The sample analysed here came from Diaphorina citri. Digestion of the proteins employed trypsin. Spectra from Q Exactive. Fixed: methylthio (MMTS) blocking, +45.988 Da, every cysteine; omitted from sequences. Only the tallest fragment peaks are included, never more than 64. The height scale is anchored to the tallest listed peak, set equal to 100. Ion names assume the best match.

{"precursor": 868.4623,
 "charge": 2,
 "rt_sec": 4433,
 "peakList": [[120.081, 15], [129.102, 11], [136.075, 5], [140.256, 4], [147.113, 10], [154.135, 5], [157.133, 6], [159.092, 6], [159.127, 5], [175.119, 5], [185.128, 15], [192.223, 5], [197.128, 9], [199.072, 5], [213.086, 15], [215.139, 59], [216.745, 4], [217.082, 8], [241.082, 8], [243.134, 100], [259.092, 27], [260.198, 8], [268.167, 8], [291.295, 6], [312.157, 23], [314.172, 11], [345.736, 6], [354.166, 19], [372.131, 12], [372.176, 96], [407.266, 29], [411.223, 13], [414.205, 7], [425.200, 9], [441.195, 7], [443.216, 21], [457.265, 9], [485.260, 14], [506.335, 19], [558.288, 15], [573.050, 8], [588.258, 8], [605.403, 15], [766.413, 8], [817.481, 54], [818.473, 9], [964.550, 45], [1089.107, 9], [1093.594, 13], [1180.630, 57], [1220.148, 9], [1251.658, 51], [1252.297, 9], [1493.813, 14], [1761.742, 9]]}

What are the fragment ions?
- 120.081: imm. F
- 129.102: y1-H2O
- 147.113: y1
- 157.133: internal-LA-CO
- 185.128: internal-LA
- 199.072: internal-SE-H2O
- 213.086: internal-PD
- 215.139: a2
- 217.082: internal-SE
- 241.082: internal-EE-H2O
- 243.134: b2
- 259.092: internal-EE
- 260.198: y2
- 312.157: internal-PDV
- 314.172: internal-ELA
- 354.166: b3-H2O
- 372.176: b3
- 407.266: y3
- 411.223: internal-PDVV
- 443.216: internal-EELA
- 457.265: a4
- 485.260: b4
- 506.335: y4
- 558.288: internal-PDVVF
- 605.403: y5
- 817.481: y7
- 964.550: y8
- 1093.594: y9
- 1180.630: y10
- 1251.658: y11

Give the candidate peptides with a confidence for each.
IEELASEFPDVVFLK
Chance of being right: 99%
Close rivals: none

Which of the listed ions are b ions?
b2, b3 and b4.

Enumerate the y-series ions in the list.
y1, y2, y3, y4, y5, y7, y8, y9, y10 and y11.

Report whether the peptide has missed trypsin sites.
None.

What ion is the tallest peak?
That peak, m/z 243.134, is b2: the first 2 residues (IE), charge 1+.